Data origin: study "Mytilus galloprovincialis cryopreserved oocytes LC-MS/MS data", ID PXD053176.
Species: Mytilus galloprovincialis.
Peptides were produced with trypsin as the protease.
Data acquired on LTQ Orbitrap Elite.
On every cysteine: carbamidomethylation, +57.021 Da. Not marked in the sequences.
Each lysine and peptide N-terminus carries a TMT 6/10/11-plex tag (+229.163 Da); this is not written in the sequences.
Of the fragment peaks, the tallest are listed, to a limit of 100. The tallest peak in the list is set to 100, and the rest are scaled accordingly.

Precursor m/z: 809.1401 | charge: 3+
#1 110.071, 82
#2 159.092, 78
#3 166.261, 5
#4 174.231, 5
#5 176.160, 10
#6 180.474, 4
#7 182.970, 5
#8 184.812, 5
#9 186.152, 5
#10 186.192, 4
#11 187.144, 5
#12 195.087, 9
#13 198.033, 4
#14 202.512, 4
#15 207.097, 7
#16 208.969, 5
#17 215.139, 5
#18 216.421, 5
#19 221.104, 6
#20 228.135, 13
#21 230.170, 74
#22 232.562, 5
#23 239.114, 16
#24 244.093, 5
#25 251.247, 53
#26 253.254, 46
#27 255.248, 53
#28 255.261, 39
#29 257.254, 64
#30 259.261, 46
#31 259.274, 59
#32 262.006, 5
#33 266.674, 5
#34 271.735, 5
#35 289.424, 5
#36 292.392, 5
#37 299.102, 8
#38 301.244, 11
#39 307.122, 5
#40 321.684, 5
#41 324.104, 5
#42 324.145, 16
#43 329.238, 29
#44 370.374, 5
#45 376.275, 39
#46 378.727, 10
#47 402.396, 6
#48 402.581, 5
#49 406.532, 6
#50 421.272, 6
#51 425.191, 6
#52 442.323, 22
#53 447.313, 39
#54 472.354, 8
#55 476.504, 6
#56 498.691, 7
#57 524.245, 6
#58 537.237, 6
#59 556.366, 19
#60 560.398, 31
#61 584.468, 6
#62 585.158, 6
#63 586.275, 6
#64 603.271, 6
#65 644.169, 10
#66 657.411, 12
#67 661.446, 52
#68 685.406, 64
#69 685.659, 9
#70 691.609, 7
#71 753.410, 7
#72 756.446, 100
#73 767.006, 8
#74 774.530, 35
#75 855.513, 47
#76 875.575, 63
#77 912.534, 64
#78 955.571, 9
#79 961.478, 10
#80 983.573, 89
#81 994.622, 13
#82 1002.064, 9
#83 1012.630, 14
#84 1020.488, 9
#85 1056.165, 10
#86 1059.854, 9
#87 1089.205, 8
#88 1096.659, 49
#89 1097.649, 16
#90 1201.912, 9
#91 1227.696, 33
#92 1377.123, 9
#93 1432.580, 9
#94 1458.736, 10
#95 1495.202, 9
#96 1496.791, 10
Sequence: VLNEAVGALMWHTITLAK
Reliability: confident
Calculated mass: 2424.3969 Da; Error: +0.7 ppm; Backbone bonds with an ion: 17 of 17; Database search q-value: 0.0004; Measured neutral mass: 2424.398 Da
Assigned peaks:
376.275 y1
447.313 y2
560.398 y3
661.446 y4
774.530 y5
875.575 y6
1012.630 y7
329.238 b1
442.323 b2
556.366 b3
685.406 b4
756.446 b5
855.513 b6
912.534 b7
983.573 b8
1096.659 b9
1227.696 b10
994.622 y7-H2O
301.244 a1
657.411 a4
955.571 a8
187.144 internal TI-CO
215.139 internal TI
221.104 internal HT-H2O
228.135 internal LN
239.114 internal HT
244.093 internal NE
324.145 internal WH
425.191 internal WHT
110.071 H immonium
159.092 W immonium
230.170 cleaved tag